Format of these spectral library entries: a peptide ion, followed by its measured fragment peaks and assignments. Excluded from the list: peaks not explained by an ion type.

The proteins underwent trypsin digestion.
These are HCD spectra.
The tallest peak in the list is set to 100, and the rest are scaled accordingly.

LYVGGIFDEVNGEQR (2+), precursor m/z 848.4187
175.119 (13) (y1)
214.119 (5) (VN internal)
228.135 (13) (GGI internal)
235.144 (32) (YV-CO internal)
249.160 (77) (a2)
263.139 (13) (YV internal)
277.155 (65) (b2)
303.179 (13) (y2)
489.241 (10) (y4)
603.282 (20) (y5)
702.350 (29) (y6)
831.393 (52) (y7)
946.423 (47) (y8)
1093.492 (100) (y9)
1206.584 (13) (y10)
1263.609 (29) (y11)
1264.596 (19) (b12)
1303.581 (5) (y12-NH3)
1320.619 (93) (y12)
1419.684 (44) (y13)
Confidence: 99%

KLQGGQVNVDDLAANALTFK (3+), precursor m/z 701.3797
147.113 (59) (y1)
243.109 (13) (QGG internal)
257.124 (22) (AAN internal)
294.180 (51) (y2)
330.128 (12) (VDD internal)
370.245 (24) (b3)
395.229 (45) (y3)
462.767 (12) (b9^2+)
508.312 (25) (y4)
579.351 (13) (y5)
595.323 (25) (b6-NH3)
612.344 (63) (b6)
693.391 (49) (y6)
711.414 (59) (b7)
764.425 (96) (y7)
825.463 (66) (b8)
835.467 (100) (y8)
1063.583 (26) (y10)
1154.588 (69) (b11)
1161.573 (12) (y11-NH3)
1178.606 (34) (y11)
Confidence: 99%